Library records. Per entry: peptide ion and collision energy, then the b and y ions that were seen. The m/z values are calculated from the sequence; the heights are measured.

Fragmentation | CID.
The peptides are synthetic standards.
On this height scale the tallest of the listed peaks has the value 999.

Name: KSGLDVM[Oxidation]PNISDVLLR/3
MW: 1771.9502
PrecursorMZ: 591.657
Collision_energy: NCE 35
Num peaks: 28
175.119 10 y1
288.203 70 y2
351.711 20 y6++
374.189 150 b7++
386.240 40 b4
401.287 150 y3
408.253 30 y7++
479.737 240 b9++
500.355 120 y4
501.267 90 b5
513.801 689 y9++
536.279 689 b10++
579.795 220 b11++
600.335 190 b6
615.382 300 y5
637.308 80 b12++
686.842 80 b13++
694.366 30 y12++
702.414 999 y6
743.385 90 b14++
747.371 579 b7
799.927 70 b15++
815.499 220 y7
822.935 30 y15++
929.541 20 y8
958.466 60 b9
1026.594 150 y9
1071.550 20 b10

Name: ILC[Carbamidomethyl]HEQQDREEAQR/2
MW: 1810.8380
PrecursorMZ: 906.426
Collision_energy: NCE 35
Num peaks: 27
303.178 20 y2
374.215 240 y3
387.206 30 b3
503.257 260 y4
524.265 70 b4
580.276 80 y9++
632.300 400 y5
644.797 50 y10++
653.308 280 b5
655.301 20 b10++
713.327 110 y11++
719.823 70 b11++
755.341 70 b12++
781.366 150 b6
788.401 839 y6
793.342 160 y12++
819.370 180 b13++
849.884 30 y13++
909.425 30 b7
1024.452 999 b8
1159.545 120 y9
1180.553 80 b9
1288.588 10 y10
1309.595 220 b10
1438.638 400 b11
1509.675 60 b12
1637.734 290 b13

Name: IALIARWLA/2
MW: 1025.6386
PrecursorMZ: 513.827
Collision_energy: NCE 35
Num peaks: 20
185.128 106 b2
203.139 32 y2
298.213 159 b3
308.682 21 y5++
365.224 11 y6++
389.218 42 y3
411.297 159 b4
412.761 213 b7++
421.766 202 y7++
457.285 42 y8++
469.303 999 b8++
482.334 96 b5
545.319 85 y4
616.357 425 y5
638.435 85 b6
729.441 223 y6
824.514 255 b7
842.525 266 y7
913.562 32 y8
937.598 21 b8

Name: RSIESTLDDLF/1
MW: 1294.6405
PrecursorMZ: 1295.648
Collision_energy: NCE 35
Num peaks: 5
486.267 60 b4
787.431 30 b7
902.458 649 b8
1017.485 999 b9
1130.569 60 b10

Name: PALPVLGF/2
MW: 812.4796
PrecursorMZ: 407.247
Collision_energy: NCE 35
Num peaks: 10
166.086 454 y1
223.108 575 y2
282.181 151 b3
336.192 212 y3
379.234 272 b4
435.260 394 y4
478.302 303 b5
532.313 212 y5
591.386 999 b6
648.408 605 b7

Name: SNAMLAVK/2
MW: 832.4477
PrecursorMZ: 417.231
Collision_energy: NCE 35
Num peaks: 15
147.113 130 y1
202.082 480 b2
246.181 80 y2
273.119 160 b3
316.694 20 y6++
317.218 230 y3
373.715 60 y7++
404.160 100 b4
430.302 330 y4
517.244 50 b5
561.343 360 y5
588.281 40 b6
632.380 999 y6
687.349 80 b7
746.423 10 y7

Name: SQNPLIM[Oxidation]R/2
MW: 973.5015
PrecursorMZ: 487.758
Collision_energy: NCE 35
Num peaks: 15
175.119 420 y1
216.098 649 b2
322.154 150 y2
323.191 40 y5++
330.141 200 b3
380.213 160 y6++
427.194 40 b4
435.238 180 y3
444.242 90 y7++
540.278 40 b5
548.323 40 y4
645.375 869 y5
653.362 60 b6
759.418 999 y6
800.397 60 b7

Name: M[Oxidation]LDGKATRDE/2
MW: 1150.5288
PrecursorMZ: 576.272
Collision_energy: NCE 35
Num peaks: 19
261.127 254 b2
263.087 18 y2
360.188 36 y6++
376.154 327 b3
388.698 254 y7++
419.188 109 y3
433.175 73 b4
445.232 236 b8++
446.212 472 y8++
502.754 726 y9++
520.236 363 y4
561.270 127 b5
591.273 963 y5
632.307 91 b6
719.368 182 y6
733.355 54 b7
776.390 999 y7
891.417 618 y8
1004.483 91 b9

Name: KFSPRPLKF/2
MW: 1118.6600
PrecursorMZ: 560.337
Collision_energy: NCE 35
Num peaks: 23
166.086 60 y1
252.663 40 y4++
276.171 130 b2
294.181 150 y2
308.682 10 b5++
330.713 10 y5++
363.203 50 b3
379.240 40 y6++
407.265 30 y3
413.750 120 b7++
422.756 60 y7++
460.255 60 b4
477.798 999 b8++
496.290 340 y8++
504.318 120 y4
616.357 80 b5
660.419 30 y5
713.409 20 b6
757.472 300 y6
826.493 270 b7
844.504 509 y7
954.588 80 b8
991.572 440 y8

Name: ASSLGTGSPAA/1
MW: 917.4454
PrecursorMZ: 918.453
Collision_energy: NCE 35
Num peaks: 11
345.177 29 y4
503.246 171 y6
517.262 86 b6
560.267 457 y7
574.283 29 b7
661.315 999 b8
673.352 200 y8
758.368 29 b9
760.384 257 y9
829.405 485 b10
847.416 114 y10